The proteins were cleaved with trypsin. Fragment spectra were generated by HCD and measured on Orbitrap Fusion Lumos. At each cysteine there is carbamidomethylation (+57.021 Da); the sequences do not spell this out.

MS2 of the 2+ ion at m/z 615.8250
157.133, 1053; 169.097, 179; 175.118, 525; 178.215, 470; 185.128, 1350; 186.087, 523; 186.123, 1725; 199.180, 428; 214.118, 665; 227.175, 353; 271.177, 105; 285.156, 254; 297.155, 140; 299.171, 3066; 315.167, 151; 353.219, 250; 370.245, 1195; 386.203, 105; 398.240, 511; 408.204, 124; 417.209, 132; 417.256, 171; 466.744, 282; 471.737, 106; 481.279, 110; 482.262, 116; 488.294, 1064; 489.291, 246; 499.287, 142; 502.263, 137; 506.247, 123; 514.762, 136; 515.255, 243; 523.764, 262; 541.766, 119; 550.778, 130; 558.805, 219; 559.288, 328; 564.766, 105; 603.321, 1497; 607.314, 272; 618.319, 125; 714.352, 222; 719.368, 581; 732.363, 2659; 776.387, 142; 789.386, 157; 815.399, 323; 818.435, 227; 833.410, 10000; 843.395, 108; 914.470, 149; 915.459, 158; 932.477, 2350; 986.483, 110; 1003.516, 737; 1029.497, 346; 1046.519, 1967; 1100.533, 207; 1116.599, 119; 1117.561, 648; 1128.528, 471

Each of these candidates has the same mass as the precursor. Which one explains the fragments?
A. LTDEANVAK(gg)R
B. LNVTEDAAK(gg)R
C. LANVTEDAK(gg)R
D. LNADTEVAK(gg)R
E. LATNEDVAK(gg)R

Choose C, LANVTEDAK(gg)R. b and y ions matched: 5 for A, 7 for B, 17 for C, 11 for D and 8 for E.

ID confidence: confident
Interpreted peaks:
ion	m/z
a2	157.133
y1	175.118
b2	185.128
AN internal	186.087
NV-CO internal	186.123
NV internal	214.118
a3	271.177
ANV internal	285.156
NVT-H2O internal	297.155
b3	299.171
NVT internal	315.167
a4	370.245
ANVT internal	386.203
b4	398.240
y6-H2O++	408.204
y6++	417.209
y2	417.256
y7++	466.744
b5-H2O	481.279
b5-NH3	482.262
y3	488.294
b5	499.287
y8-H2O++	514.762
y8-NH3++	515.255
y8++	523.764
y9++	559.288
y4	603.321
parent-NH3++	607.314
y5-H2O	714.352
y5	732.363
y6-H2O	815.399
y6	833.410
y7-H2O	914.470
y7-NH3	915.459
y7	932.477
y8-NH3	1029.497
y8	1046.519
y9-NH3	1100.533
y9	1117.561